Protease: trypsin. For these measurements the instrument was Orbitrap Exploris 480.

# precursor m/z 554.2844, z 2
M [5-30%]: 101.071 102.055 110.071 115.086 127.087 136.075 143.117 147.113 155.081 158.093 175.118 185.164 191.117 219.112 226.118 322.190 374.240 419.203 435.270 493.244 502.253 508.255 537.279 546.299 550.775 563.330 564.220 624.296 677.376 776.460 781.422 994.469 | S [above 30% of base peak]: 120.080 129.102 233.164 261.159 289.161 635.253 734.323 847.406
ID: IFIVAC[Carbamidomethyl]DNR (0.99)
Chemical formula: C48H78N14O14S; Theoretical neutral mass: 1106.5543 Da; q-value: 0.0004; Measured neutral mass: 1106.554 Da; Order taken from the database: C6-D7
Assigned peaks: 120.080 is imm(F) | 158.093 is y1-NH3 | 175.118 is y1 | 233.164 is a2 | 261.159 is b2 | 289.161 is y2 | 374.240 is b3 | 564.220 is y4 | 635.253 is y5 | 734.323 is y6 | 847.406 is y7 | 994.469 is y8